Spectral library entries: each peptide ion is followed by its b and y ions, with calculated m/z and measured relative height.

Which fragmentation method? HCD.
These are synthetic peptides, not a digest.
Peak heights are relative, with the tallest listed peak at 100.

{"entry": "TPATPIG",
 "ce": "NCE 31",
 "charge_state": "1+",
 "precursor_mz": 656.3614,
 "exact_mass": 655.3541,
 "mass_to_charge": [189.123, 199.108, 270.145, 286.176, 371.193, 387.224, 555.314, 581.329],
 "I": [7, 17, 44, 100, 73, 20, 8, 7],
 "label": ["y2", "b2", "b3", "y3", "b4", "y4", "y6", "b6"]}

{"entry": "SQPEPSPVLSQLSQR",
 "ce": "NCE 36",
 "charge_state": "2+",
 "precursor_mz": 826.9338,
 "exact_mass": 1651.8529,
 "mass_to_charge": [175.119, 216.098, 303.178, 313.151, 390.210, 442.193, 503.294, 514.298, 557.814, 606.341, 631.352, 718.384, 719.388, 831.468, 930.537, 1027.589, 1114.621, 1211.674, 1340.717, 1437.770],
 "I": [6, 38, 3, 3, 8, 2, 7, 23, 4, 5, 7, 33, 7, 36, 10, 51, 14, 100, 6, 28],
 "label": ["y1", "b2", "y2", "b3", "y3", "b4", "y4", "y9++", "y10++", "y11++", "y5", "y6", "y13++", "y7", "y8", "y9", "y10", "y11", "y12", "y13"]}

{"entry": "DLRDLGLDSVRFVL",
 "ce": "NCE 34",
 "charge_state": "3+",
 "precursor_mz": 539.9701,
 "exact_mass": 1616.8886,
 "mass_to_charge": [132.102, 229.118, 231.170, 250.627, 335.680, 385.219, 392.222, 449.735, 500.246, 534.340, 613.330, 620.836, 633.408, 670.352, 694.370, 695.396, 720.440, 743.904, 783.436, 835.467, 898.463, 948.551, 985.495, 1005.573],
 "I": [31, 6, 3, 2, 2, 5, 1, 2, 12, 18, 10, 50, 16, 100, 37, 8, 43, 24, 18, 51, 13, 2, 3, 2],
 "label": ["y1", "b2", "y2", "b4++", "b6++", "b3", "b7++", "b8++", "b4", "y4", "b5", "b11++", "y5", "b6", "b12++", "y12++", "y6", "b13++", "b7", "y7", "b8", "y8", "b9", "y9"]}

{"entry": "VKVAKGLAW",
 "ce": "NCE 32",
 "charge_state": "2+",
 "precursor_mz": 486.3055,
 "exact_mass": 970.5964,
 "mass_to_charge": [205.097, 228.171, 276.134, 327.239, 384.261, 398.276, 436.771, 446.240, 526.371, 574.335, 583.393, 645.372, 696.477, 744.440, 767.514, 872.535],
 "I": [52, 36, 26, 14, 2, 3, 52, 3, 4, 31, 2, 48, 9, 100, 21, 13],
 "label": ["y1", "b2", "y2", "b3", "b8++", "b4", "y8++", "y4", "b5", "y5", "b6", "y6", "b7", "y7", "b8", "y8"]}

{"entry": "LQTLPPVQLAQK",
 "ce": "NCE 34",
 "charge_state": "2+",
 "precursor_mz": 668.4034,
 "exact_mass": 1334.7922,
 "mass_to_charge": [147.113, 242.150, 275.171, 343.198, 346.208, 440.766, 459.293, 587.351, 686.420, 749.456, 783.472, 880.525, 993.609, 1094.657],
 "I": [11, 42, 2, 27, 3, 12, 4, 5, 2, 1, 12, 100, 5, 7],
 "label": ["y1", "b2", "y2", "b3", "y3", "y8++", "y4", "y5", "y6", "b7", "y7", "y8", "y9", "y10"]}

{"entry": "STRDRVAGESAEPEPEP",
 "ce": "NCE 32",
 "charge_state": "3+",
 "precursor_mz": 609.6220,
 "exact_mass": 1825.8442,
 "mass_to_charge": [116.071, 342.166, 460.215, 486.746, 530.263, 565.781, 616.316, 630.302, 678.829, 743.350, 791.876, 856.398, 1259.597],
 "I": [38, 13, 3, 2, 1, 3, 6, 37, 7, 100, 5, 54, 1],
 "label": ["y1", "y3", "b4", "b9++", "b10++", "b11++", "b5", "b12++", "b13++", "b14++", "b15++", "b16++", "b12"]}

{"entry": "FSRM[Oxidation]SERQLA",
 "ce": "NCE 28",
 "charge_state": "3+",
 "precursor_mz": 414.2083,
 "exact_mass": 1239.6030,
 "mass_to_charge": [203.139, 235.108, 269.626, 391.209, 455.714, 487.299, 503.759, 519.743, 547.275, 576.285, 616.341, 703.373],
 "I": [4, 2, 2, 2, 23, 7, 13, 100, 91, 32, 2, 3],
 "label": ["y2", "b2", "b4++", "b3", "b7++", "y4", "y8++", "b8++", "y9++", "b9++", "y5", "y6"]}